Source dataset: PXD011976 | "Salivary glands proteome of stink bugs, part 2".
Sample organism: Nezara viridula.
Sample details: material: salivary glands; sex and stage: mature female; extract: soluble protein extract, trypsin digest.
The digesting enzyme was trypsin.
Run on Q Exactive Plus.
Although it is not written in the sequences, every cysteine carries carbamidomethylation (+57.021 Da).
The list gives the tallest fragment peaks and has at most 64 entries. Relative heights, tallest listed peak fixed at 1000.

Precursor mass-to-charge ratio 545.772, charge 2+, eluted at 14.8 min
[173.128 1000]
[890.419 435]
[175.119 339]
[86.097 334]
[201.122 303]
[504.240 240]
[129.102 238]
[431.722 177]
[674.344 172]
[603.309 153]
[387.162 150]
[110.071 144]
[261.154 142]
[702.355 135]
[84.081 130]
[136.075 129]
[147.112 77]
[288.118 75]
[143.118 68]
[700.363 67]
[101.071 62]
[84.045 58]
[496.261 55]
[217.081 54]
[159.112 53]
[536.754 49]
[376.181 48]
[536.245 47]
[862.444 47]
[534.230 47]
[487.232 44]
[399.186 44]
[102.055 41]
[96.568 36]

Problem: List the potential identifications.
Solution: SISEAVGADNK 99%

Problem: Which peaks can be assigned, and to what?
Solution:
84.045 → E-H2O immonium
84.081 → K-NH3 immonium
86.097 → L/I immonium
102.055 → E immonium
129.102 → y1-H2O+
147.112 → y1+
173.128 → a2+
201.122 → b2+
217.081 → internal SE
261.154 → y2+
288.118 → internal SEA
376.181 → y3+
399.186 → b4-H2O+
504.240 → y5+
603.309 → y6+
674.344 → y7+
890.419 → y9+

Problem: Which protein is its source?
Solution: Dihydroorotate dehydrogenase (quinone), mitochondrial (NEZAVI_LOCUS10169, A0A9P0MS15), residues 285 to 295.